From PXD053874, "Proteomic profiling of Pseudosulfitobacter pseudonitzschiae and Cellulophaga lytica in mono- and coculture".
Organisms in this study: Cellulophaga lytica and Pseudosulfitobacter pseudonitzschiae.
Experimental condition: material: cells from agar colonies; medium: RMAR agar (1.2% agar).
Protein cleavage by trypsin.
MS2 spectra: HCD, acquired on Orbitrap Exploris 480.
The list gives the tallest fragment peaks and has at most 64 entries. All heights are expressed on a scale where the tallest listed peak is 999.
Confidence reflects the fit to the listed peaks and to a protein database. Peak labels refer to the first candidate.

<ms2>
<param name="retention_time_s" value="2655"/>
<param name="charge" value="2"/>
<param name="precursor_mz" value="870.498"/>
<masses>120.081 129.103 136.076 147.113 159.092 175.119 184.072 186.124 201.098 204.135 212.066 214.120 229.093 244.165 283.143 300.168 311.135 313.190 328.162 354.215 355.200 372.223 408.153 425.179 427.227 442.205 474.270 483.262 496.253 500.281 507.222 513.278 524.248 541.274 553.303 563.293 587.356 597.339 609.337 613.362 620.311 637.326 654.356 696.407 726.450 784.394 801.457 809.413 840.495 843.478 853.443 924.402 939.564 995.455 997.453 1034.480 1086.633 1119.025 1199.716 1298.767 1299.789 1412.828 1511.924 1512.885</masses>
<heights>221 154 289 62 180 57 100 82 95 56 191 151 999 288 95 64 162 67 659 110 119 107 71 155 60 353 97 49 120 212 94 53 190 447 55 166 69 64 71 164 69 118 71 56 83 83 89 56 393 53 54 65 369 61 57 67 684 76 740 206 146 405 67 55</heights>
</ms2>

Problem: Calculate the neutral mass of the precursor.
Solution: The neutral mass is 1738.981 Da, from (m/z − 1.00728) × 2.

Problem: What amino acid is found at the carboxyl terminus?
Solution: Lysine, symbol K.

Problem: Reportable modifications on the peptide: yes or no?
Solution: Nope.

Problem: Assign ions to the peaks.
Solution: 147.113 y(1); 244.165 y(2); 372.223 y(3); 500.281 y(4); 613.362 y(5); 726.450 y(6); 840.495 y(7); 939.564 y(8); 1086.633 y(9); 1199.716 y(10); 1412.828 y(12); 229.093 b(2); 328.162 b(3); 442.205 b(4); 541.274 b(5); 654.356 b(6); 129.103 y(1)-H2O; 354.215 y(3)-H2O; 355.200 y(3)-NH3; 483.262 y(4)-NH3; 212.066 b(2)-NH3; 311.135 b(3)-NH3; 425.179 b(4)-NH3; 524.248 b(5)-NH3; 637.326 b(6)-NH3; 784.394 b(7)-NH3; 201.098 a(2); 300.168 a(3); 513.278 a(5); 186.124 internal NV-CO; 214.120 internal NV; 427.227 internal NVNV; 474.270 internal NVLF; 120.081 immonium F

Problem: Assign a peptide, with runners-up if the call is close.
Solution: NNVNVLFVNLLQQPK
Match confidence: 0.99
Other candidates: none